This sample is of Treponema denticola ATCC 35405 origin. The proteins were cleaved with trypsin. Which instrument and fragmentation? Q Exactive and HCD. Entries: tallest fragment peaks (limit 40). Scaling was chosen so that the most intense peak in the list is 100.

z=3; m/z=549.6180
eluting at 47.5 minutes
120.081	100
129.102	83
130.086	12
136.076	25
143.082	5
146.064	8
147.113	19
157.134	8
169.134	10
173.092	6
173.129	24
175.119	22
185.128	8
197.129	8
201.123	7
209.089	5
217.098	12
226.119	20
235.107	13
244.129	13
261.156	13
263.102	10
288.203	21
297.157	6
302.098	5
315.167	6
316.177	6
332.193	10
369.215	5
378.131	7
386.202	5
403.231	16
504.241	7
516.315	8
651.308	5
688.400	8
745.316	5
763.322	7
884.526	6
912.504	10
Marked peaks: 147.113 (y1 +K); 261.156 (y2 +N); 332.193 (y3 +A); 403.231 (y4 +A); 516.315 (y5 +L); 688.400 (y7 +TA); 884.526 (y9 +PV); 263.102 (b2 +FD); 378.131 (b3 +D); 763.322 (b7); 129.102 (y1-18); 130.086 (y1-17); 244.129 (y2-17); 315.167 (y3-17); 386.202 (y4-17); 745.316 (b7-18); 235.107 (a2); 143.082 (internal AA); 157.134 (internal AL-28); 169.134 (internal PV-28); 173.092 (internal TA); 173.129 (internal VT-28); 185.128 (internal AL); 197.129 (internal PV); 201.123 (internal VT); 302.098 (internal DDA); 369.215 (internal APVT); 120.081 (imm F)
Top hit: FDDADKAPVTALAANK
Probability: 0.99
Calculated monoisotopic mass: 1645.8312 Da | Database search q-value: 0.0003 | Source protein: Lipoprotein (TDE_2104, Q73KW3) | Residues: 609-624 | Neutral mass: 1645.832 Da